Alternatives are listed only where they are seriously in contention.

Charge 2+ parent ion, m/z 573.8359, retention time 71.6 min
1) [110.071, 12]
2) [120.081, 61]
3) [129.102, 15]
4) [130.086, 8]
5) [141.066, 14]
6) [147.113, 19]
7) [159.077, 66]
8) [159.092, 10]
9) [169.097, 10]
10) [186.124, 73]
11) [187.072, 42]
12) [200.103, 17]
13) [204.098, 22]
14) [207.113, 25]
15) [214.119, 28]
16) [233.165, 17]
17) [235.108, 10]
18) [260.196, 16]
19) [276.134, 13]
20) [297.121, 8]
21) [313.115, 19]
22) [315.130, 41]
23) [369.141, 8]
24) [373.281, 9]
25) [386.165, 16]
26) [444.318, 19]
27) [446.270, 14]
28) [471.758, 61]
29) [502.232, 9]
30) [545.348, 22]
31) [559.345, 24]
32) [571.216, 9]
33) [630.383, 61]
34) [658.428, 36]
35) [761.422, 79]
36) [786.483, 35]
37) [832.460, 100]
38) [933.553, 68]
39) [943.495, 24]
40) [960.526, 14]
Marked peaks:
a2	186.12
y8	933.55
Imm-F	120.08
y6	658.43
y7	786.48
b2	214.12
y5	545.35
y4	446.27
Call: NVFQLVATVR 99%
Mods: none; Elemental formula: C52H87N15O14; Error: +1.4 ppm; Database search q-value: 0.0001; Protein's organism: Mus musculus; Measured neutral mass: 1145.657 Da; Residues whose order the peaks leave open: N1-V2, A7-R10

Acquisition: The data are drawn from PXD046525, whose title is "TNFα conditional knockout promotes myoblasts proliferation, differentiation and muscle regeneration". The biological material was derived from Mus musculus. Proteins were subjected to digestion with trypsin. Data were collected with HCD fragmentation on Orbitrap Exploris 480.